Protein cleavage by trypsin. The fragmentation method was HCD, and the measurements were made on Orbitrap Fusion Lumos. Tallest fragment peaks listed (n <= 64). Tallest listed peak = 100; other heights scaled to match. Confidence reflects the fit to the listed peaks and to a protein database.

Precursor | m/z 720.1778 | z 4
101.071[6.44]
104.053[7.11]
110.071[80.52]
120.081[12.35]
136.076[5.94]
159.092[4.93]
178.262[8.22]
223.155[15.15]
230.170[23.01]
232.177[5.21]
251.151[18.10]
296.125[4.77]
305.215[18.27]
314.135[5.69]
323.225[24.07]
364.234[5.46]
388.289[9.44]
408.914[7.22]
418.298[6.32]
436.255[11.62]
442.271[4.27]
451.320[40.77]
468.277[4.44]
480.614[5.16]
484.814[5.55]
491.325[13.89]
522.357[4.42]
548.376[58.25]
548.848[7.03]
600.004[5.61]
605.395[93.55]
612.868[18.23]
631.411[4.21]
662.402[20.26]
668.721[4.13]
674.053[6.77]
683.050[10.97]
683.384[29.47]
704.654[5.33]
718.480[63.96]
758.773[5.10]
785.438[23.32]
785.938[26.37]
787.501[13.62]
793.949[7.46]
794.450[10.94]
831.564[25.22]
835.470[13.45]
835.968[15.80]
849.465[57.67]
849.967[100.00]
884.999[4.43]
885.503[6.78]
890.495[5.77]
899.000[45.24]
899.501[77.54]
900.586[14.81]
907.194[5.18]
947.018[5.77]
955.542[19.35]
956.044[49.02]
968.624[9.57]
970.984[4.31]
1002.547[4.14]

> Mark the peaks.
451.320 = y1 +K[TMTpro] | 548.376 = y2 +P | 605.395 = y3 +G | 718.480 = y4 +L | 831.564 = y5 +L | 968.624 = y6 +H | 484.814 = y6++ | 436.255 = b1 +[TMTpro]-M | 491.325 = b3++ +IK[TMTpro] | 612.868 = b5++ +NE | 662.402 = b6++ +V | 785.438 = b8++ +DM | 849.465 = b9++ +Q | 899.000 = b10++ +V | 955.542 = b11++ +L | 683.050 = b12+++ +H | 223.155 = LH-CO internal | 251.151 = LH internal | 364.234 = LHL internal | 101.071 = Imm-Q | 104.053 = Imm-M | 110.071 = Imm-H | 305.215 = cleaved tag | 785.938 = b8++ isotope | 849.967 = b9++ isotope | 899.501 = b10++ isotope

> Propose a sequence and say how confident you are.
[TMTpro]-MIK[TMTpro]NEVDMQVLHLLGPK[TMTpro]
ID confidence: 99%